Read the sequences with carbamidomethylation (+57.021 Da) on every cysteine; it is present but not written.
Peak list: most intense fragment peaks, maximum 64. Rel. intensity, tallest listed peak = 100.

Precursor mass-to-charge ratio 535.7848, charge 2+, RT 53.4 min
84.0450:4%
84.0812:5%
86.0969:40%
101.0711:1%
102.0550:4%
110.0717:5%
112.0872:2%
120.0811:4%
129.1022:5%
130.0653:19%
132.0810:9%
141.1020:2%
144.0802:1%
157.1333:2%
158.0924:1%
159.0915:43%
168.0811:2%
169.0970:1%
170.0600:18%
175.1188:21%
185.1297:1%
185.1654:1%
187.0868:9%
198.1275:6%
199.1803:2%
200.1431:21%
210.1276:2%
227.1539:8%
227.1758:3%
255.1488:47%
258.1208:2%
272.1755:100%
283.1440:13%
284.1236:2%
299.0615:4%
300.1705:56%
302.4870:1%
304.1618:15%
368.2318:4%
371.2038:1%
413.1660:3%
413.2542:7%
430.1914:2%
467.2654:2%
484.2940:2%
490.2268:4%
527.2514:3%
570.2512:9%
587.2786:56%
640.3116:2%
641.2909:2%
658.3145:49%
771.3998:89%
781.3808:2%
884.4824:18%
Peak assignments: 84.0450 is imm E-H2O | 86.0969 is imm L/I | 102.0550 is imm E | 112.0872 is imm R-NH3 | 141.1020 is AP-CO internal | 157.1333 is IA-CO internal | 158.0924 is y1-NH3+ | 159.0915 is imm W | 169.0970 is AP internal | 175.1188 is y1+ | 185.1297 is IA internal | 199.1803 is LI-CO internal | 227.1758 is LI internal | 272.1755 is a2+ | 284.1236 is PGE internal | 300.1705 is b2+ | 304.1618 is y2+ | 413.1660 is PGEE internal | 413.2542 is b3+ | 484.2940 is b4+ | 490.2268 is y4+ | 570.2512 is y5-NH3+ | 587.2786 is y5+ | 641.2909 is y6-NH3+ | 658.3145 is y6+ | 771.3998 is y7+ | 884.4824 is y8+
Assignment: WLIAPGEER
Estimated confidence: confident
PTMs: none
Chemical formula: C49H75N13O14
Error: -0.6 ppm
Backbone bonds with an ion: 7 of 8
Order taken from the database: G6-E7

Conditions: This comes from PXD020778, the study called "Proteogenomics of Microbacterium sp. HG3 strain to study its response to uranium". Sample: Microbacterium sp. Conditions of this sample: strain: HG3. Peptides were produced with trypsin as the protease. The experiment used Q Exactive HF as its mass spectrometer.